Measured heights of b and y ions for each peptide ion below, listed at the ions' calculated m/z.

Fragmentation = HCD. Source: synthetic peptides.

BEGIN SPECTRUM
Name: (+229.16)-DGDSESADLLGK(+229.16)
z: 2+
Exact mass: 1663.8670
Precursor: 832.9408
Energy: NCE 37
#,m/z,Abund,Annotation
1,345.197,32,b(1)
2,376.276,27,y(1)
3,402.219,7,b(2)
4,433.297,64,y(2)
5,517.246,85,b(3)
6,546.381,31,y(3)
7,604.278,12,b(4)
8,659.465,50,y(4)
9,733.320,27,b(5)
10,774.492,14,y(5)
11,820.352,17,b(6)
12,845.529,9,y(6)
13,891.389,11,b(7)
14,932.561,14,y(7)
15,1006.416,100,b(8)
16,1061.604,4,y(8)
17,1119.500,28,b(9)
18,1148.636,18,y(9)
19,1232.584,16,b(10)
20,1263.663,2,y(10)
21,1289.606,6,b(11)
22,1320.684,9,y(11)
END SPECTRUM

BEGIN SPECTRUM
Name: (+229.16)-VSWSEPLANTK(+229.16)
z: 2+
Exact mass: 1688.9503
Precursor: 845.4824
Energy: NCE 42
#,m/z,Abund,Annotation
1,329.239,100,b(1)
2,376.276,50,y(1)
3,416.271,91,b(2)
4,477.323,38,y(2)
5,591.366,29,y(3)
6,602.350,30,b(3)
7,662.403,30,y(4)
8,689.382,37,b(4)
9,775.488,6,y(5)
10,818.425,32,b(5)
11,872.540,34,y(6)
12,915.477,8,b(6)
13,1001.583,4,y(7)
14,1028.561,6,b(7)
15,1088.615,3,y(8)
16,1099.599,3,b(8)
17,1213.641,1,b(9)
18,1361.726,1,y(10)
END SPECTRUM

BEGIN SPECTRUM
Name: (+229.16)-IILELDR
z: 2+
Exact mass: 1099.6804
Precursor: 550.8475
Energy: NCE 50
#,m/z,Abund,Annotation
1,175.119,100,y(1)
2,290.146,7,y(2)
3,343.254,63,b(1)
4,403.230,12,y(3)
5,456.338,54,b(2)
6,532.273,3,y(4)
7,569.422,23,b(3)
8,645.357,5,y(5)
9,698.465,11,b(4)
10,758.441,4,y(6)
END SPECTRUM

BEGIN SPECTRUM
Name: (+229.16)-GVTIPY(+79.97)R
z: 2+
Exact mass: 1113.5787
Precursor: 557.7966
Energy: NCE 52
#,m/z,Abund,Annotation
1,175.119,100,y(1)
2,287.192,66,b(1)
3,386.260,82,b(2)
4,418.149,7,y(2)
5,487.308,79,b(3)
6,515.201,33,y(3)
7,600.392,8,b(4)
8,628.285,6,y(4)
9,729.333,4,y(5)
END SPECTRUM

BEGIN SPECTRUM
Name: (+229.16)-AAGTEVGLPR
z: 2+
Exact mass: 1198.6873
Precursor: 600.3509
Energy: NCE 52
#,m/z,Abund,Annotation
1,175.119,73,y(1)
2,271.176,3,y(5)++
3,272.172,59,y(2)
4,301.207,74,b(1)
5,372.244,37,b(2)
6,385.256,5,y(3)
7,429.266,37,b(3)
8,442.277,14,y(4)
9,530.314,55,b(4)
10,541.346,19,y(5)
11,659.356,100,b(5)
12,670.388,3,y(6)
13,758.425,15,b(6)
14,771.436,3,y(7)
15,815.446,15,b(7)
16,828.457,3,y(8)
17,899.495,3,y(9)
END SPECTRUM

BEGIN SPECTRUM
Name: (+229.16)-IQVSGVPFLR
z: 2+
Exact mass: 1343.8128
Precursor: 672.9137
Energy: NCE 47
#,m/z,Abund,Annotation
1,175.119,100,y(1)
2,288.203,12,y(2)
3,316.200,4,y(5)++
4,343.254,58,b(1)
5,435.271,2,y(3)
6,471.313,58,b(2)
7,532.324,29,y(4)
8,570.381,17,b(3)
9,631.393,4,y(5)
10,657.413,19,b(4)
11,688.414,6,y(6)
12,714.435,57,b(5)
13,775.446,9,y(7)
14,813.503,21,b(6)
15,874.515,5,y(8)
16,1002.573,8,y(9)
END SPECTRUM

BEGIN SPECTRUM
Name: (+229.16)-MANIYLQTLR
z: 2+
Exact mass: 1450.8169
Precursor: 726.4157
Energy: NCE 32
#,m/z,Abund,Annotation
1,175.119,89,y(1)
2,288.203,22,y(2)
3,361.211,67,b(1)
4,389.251,11,y(3)
5,432.248,33,b(2)
6,546.291,56,b(3)
7,630.393,11,y(5)
8,659.375,78,b(4)
9,793.457,44,y(6)
10,822.438,89,b(5)
11,906.541,22,y(7)
12,935.522,56,b(6)
13,1020.584,44,y(8)
14,1063.581,33,b(7)
15,1091.621,100,y(9)
16,1164.628,22,b(8)
17,1277.713,22,b(9)
END SPECTRUM

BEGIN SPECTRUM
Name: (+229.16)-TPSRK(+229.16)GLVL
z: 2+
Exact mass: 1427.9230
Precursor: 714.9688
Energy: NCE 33
#,m/z,Abund,Annotation
1,231.170,3,y(2)
2,331.218,54,b(1)
3,457.821,2,y(6)++
4,514.834,8,b(5)++
5,543.345,7,b(6)++
6,549.863,32,y(8)++
7,599.887,40,b(7)++
8,649.421,100,b(8)++
9,671.404,6,b(4)
10,758.534,8,y(5)
11,1098.720,42,y(8)
END SPECTRUM

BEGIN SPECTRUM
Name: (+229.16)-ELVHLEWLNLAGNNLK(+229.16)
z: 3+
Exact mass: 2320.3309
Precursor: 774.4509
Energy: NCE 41
#,m/z,Abund,Annotation
1,354.716,100,b(4)++
2,359.213,13,b(1)
3,376.276,35,y(1)
4,411.258,26,b(5)++
5,472.297,33,b(2)
6,475.779,83,b(6)++
7,489.360,14,y(2)
8,568.819,18,b(7)++
9,571.365,97,b(3)
10,603.403,9,y(3)
11,625.361,11,b(8)++
12,682.382,6,b(9)++
13,708.424,41,b(4)
14,717.446,6,y(4)
15,738.924,1,b(10)++
16,774.467,26,y(5)
17,821.508,9,b(5)
18,845.504,18,y(6)
19,950.551,13,b(6)
20,958.588,4,y(7)
21,1072.631,5,y(8)
22,1185.715,1,y(9)
END SPECTRUM

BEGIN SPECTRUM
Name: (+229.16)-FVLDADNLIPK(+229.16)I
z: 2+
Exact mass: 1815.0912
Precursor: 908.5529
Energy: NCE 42
#,m/z,Abund,Annotation
1,377.239,59,b(1)
2,476.307,40,b(2)
3,489.360,9,y(2)
4,586.413,100,y(3)
5,589.391,16,b(3)
6,699.497,7,y(4)
7,704.418,40,b(4)
8,775.455,7,b(5)
9,890.482,28,b(6)
10,926.624,1,y(6)
11,1004.525,31,b(7)
12,1117.609,12,b(8)
13,1230.693,3,b(9)
END SPECTRUM

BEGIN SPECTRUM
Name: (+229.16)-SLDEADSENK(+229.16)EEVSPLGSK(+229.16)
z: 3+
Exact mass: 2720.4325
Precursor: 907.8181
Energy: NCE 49
#,m/z,Abund,Annotation
1,317.202,75,b(1)
2,376.276,24,y(1)
3,430.286,23,b(2)
4,463.308,16,y(2)
5,520.329,29,y(3)
6,545.313,100,b(3)
7,633.413,8,y(4)
8,674.356,33,b(4)
9,730.466,14,y(5)
10,745.393,12,b(5)
11,817.498,7,y(6)
12,838.923,2,b(11)++
13,860.420,43,b(6)
14,916.567,2,y(7)
15,947.452,11,b(7)
16,1076.495,6,b(8)
17,1190.537,6,b(9)
END SPECTRUM

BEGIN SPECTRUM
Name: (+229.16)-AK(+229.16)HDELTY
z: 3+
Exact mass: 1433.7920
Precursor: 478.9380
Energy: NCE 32
#,m/z,Abund,Annotation
1,182.081,15,y(1)
2,283.129,11,y(2)
3,329.736,3,b(2)++
4,398.266,10,b(3)++
5,455.779,41,b(4)++
6,520.300,100,b(5)++
7,576.843,41,b(6)++
8,627.366,7,b(7)++
END SPECTRUM

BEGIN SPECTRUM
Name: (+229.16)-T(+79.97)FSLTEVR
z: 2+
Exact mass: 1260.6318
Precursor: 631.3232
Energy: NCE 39
#,m/z,Abund,Annotation
1,175.119,60,y(1)
2,274.187,100,y(2)
3,403.230,5,y(3)
4,411.184,10,b(1)
5,504.278,9,y(4)
6,617.362,8,y(5)
7,645.285,2,b(3)
8,704.394,17,y(6)
9,758.369,1,b(4)
10,851.462,19,y(7)
END SPECTRUM

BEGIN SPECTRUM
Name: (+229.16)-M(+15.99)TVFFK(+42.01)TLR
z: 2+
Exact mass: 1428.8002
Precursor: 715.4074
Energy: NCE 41
#,m/z,Abund,Annotation
1,175.119,100,y(1)
2,288.203,18,y(2)
3,377.206,8,b(1)
4,389.251,10,y(3)
5,478.253,4,b(2)
6,559.356,13,y(4)
7,577.322,15,b(3)
8,706.425,13,y(5)
9,724.390,10,b(4)
10,853.493,21,y(6)
11,952.561,89,y(7)
12,1053.609,34,y(8)
END SPECTRUM